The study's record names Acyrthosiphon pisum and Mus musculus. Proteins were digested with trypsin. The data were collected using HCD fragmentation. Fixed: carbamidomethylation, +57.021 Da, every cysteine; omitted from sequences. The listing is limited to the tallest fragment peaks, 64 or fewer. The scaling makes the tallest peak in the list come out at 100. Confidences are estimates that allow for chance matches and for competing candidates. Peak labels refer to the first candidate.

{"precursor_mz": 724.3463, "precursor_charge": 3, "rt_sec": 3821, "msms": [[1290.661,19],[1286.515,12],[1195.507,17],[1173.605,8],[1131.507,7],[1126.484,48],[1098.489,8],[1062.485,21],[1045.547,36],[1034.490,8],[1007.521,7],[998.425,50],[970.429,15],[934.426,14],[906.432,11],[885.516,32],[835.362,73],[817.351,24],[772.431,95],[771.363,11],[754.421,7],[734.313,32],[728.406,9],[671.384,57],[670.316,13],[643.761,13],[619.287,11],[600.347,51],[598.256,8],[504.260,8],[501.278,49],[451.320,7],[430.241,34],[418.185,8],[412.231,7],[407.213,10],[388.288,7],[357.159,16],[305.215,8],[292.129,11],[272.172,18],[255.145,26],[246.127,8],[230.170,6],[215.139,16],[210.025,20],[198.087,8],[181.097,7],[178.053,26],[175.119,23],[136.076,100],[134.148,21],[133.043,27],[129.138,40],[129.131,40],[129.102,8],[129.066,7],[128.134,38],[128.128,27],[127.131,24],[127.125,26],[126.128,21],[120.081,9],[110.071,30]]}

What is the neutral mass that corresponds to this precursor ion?
Using (m/z − 1.00728) × 3, the mass is 2170.017 Da.

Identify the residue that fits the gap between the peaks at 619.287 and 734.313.
The observed gap, 115.026, agrees with the residue mass of aspartate (D), 115.027.

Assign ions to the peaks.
[(129.066, "internal AG"), (133.043, "immonium C(cam)"), (136.076, "immonium Y"), (175.119, "y1"), (215.139, "internal LT"), (255.145, "y2-NH3"), (272.172, "y2"), (292.129, "internal YQ"), (412.231, "y4-H2O"), (418.185, "b7++"), (430.241, "y4"), (501.278, "y5"), (504.260, "b4"), (600.347, "y6"), (619.287, "b5"), (643.761, "b10++"), (670.316, "b6-CH4SO"), (671.384, "y7"), (734.313, "b6"), (754.421, "y8-H2O"), (771.363, "b7-CH4SO"), (772.431, "y8"), (817.351, "b7-H2O"), (835.362, "b7"), (885.516, "y9"), (934.426, "b8-CH4SO"), (970.429, "a8"), (998.425, "b8"), (1045.547, "y10"), (1062.485, "b9-CH4SO"), (1098.489, "a9"), (1126.484, "b9"), (1173.605, "y11"), (1286.515, "b10")]

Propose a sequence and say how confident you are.
- RSM(ox)IDDTYQCLTAVAGTPR | 99%

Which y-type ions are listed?
y1, y2, y4, y5, y6, y7, y8, y9, y10 and y11.

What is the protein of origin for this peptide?
Neurochondrin (Ncdn, Q9Z0E0, Mus musculus), residues 149 to 167.

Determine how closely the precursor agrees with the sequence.
The expected m/z is 724.3455, making the error +1.1 ppm.

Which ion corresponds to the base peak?
Assignment for m/z 136.076: immonium Y, i.e. the immonium ion of tyrosine.